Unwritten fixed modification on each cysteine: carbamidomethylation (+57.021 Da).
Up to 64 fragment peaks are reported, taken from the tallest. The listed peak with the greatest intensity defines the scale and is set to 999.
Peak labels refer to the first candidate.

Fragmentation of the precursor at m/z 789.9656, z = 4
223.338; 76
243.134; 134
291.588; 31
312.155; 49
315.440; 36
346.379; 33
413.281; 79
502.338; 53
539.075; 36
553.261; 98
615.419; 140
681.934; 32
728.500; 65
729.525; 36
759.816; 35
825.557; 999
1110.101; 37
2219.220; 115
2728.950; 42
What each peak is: y4 at 502.338, y5 +I at 615.419, y6 +L at 728.500, y7 +P at 825.557, y7 2+ at 413.281, b2 +LE at 243.134, b21 at 2219.220, b21 2+ at 1110.101, int PVD at 312.155, int PGSPVD at 553.261
Possible sequences:
1) LELIMRPDGSIVTKIPGSPVDIPLITLIR, 60%
Neutral mass: 3155.833 Da

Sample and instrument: Derived from Nitrososphaera viennensis EN76. Experimental condition: strain: EN76; material: cells; treatment: copper limitation (TETA chelator); time: 13 days; extract: TRIzol protein extract. Peptides were produced with trypsin as the protease. For these measurements the instrument was Q Exactive Plus. Fragment m/z values are singly charged equivalents where a charge could be assigned, and as recorded otherwise.